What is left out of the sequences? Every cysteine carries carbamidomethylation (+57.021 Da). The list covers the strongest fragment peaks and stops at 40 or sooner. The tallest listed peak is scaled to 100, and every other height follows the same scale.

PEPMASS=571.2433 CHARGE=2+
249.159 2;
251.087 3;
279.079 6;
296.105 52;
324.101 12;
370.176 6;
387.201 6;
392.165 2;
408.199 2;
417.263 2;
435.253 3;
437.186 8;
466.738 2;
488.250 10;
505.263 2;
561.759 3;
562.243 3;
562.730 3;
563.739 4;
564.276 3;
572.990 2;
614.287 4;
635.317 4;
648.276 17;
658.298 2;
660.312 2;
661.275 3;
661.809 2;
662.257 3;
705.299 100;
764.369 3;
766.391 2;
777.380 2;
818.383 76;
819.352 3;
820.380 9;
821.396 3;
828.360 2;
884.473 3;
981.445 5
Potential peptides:
- CYIGCTPDR, 99%
Modified residues: only the fixed ones
Chemical formula: C46H72N14O16S2
Calculated monoisotopic mass: 1140.4692 Da
Error: +2.5 ppm
Share of listed intensity explained: 78%
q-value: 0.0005
Precursor neutral mass: 1140.472 Da
Order not fixed by the main ion series: P7-R9
Annotated peaks: a2 (296.105); b2 (324.101); y3-NH3 (370.176); y3 (387.201); b3 (437.186); y4 (488.250); precursor-H2O++ (562.243); precursor-NH3++ (562.730); y5 (648.276); y6 (705.299); y7 (818.383); y8 (981.445)

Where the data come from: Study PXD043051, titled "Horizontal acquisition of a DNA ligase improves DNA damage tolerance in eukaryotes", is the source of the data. The sample material stems from Adineta vaga. The sample: material: whole animal soluble protein extract. Enzyme used for proteolysis: trypsin. These spectra were measured on timsTOF Pro.